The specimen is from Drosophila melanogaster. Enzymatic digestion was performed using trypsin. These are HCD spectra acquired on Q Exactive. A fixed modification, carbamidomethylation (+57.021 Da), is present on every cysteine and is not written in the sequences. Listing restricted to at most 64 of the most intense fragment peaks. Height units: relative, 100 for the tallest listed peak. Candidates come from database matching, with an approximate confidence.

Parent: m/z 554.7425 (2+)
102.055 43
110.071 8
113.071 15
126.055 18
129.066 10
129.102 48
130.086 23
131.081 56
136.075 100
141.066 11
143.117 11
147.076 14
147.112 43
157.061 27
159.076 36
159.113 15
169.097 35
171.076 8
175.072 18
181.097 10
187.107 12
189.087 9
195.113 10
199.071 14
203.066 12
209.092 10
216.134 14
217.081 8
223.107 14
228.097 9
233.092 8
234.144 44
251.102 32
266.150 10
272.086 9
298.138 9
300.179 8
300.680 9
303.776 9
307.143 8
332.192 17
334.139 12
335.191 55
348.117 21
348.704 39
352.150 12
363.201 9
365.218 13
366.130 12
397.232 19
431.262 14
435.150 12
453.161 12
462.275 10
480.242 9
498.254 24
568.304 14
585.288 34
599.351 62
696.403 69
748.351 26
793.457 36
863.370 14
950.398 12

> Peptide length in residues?
The peptide has 10 residues.

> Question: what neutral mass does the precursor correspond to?
1107.470 Da, from (m/z − 1.00728) × 2.

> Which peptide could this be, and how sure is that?
ASSDYSYTSK (prob. 0.99)

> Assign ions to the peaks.
147.112 (y1+ +K), 234.144 (y2+ +S), 335.191 (y3+ +T), 498.254 (y4+ +Y), 585.288 (y5+ +S), 748.351 (y6+ +Y), 863.370 (y7+ +D), 950.398 (y8+ +S), 159.076 (b2+ +AS), 129.102 (y1-H2O+), 130.086 (y1-NH3+), 216.134 (y2-H2O+), 480.242 (y4-H2O+), 141.066 (b2-H2O+), 228.097 (b3-H2O+), 131.081 (a2+), 334.139 (int SYT-H2O), 348.117 (int SDY-H2O), 352.150 (int SYT), 366.130 (int SDY), 453.161 (int SSDY), 136.075 (immonium Y)
Probable co-eluting peptide: VSEPPPAVGQK [z=2] - 187.107 (b2+), 332.192 (y3+), 431.262 (y4+), 599.351 (y6+), 696.403 (y7+), 793.457 (y8+)